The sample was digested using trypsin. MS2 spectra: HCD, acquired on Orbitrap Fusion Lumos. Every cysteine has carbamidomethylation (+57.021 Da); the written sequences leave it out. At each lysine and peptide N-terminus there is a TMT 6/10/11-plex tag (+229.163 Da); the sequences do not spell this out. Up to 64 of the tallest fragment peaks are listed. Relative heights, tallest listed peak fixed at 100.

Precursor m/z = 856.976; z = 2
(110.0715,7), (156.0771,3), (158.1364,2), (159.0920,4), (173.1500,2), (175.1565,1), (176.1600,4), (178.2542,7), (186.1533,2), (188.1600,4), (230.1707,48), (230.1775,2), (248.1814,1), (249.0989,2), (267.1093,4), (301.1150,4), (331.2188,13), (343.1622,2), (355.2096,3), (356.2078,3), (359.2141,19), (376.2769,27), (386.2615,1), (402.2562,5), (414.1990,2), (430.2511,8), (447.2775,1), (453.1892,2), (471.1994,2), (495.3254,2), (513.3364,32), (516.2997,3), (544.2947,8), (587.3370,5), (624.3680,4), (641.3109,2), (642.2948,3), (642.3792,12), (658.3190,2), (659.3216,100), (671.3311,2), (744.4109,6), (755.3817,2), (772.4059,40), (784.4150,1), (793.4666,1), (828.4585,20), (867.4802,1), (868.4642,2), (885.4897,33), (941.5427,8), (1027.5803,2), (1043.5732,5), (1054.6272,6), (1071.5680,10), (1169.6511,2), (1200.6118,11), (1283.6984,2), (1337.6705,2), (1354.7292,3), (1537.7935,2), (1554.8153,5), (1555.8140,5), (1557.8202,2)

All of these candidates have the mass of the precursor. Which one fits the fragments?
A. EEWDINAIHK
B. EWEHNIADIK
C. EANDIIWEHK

The answer is C, EANDIIWEHK. Matched b and y ion counts: 6 for A, 4 for B and 18 for C.

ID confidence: very high
Peak annotations: {"y1": 376.2769, "y2": 513.3364, "y3": 642.3792, "y4": 828.4585, "y5": 941.5427, "y6": 1054.6272, "y7": 1169.6511, "y8": 1283.6984, "y9": 1354.7292, "b1": 359.2141, "b2": 430.2511, "b3": 544.2947, "b4": 659.3216, "b5": 772.4059, "b6": 885.4897, "b7": 1071.5680, "b8": 1200.6118, "b9": 1337.6705, "y2-H2O": 495.3254, "y3-H2O": 624.3680, "b4-H2O": 641.3109, "b4-NH3": 642.2948, "b5-NH3": 755.3817, "b6-H2O": 867.4802, "b6-NH3": 868.4642, "a1": 331.2188, "a2": 402.2562, "a3": 516.2997, "a5": 744.4109, "a7": 1043.5732, "int EH-H2O": 249.0989, "int EH": 267.1093, "int AND": 301.1150, "int NDI": 343.1622, "int ANDI": 414.1990, "int WEH": 453.1892, "immonium H": 110.0715, "immonium W": 159.0920, "cleaved tag": 230.1707}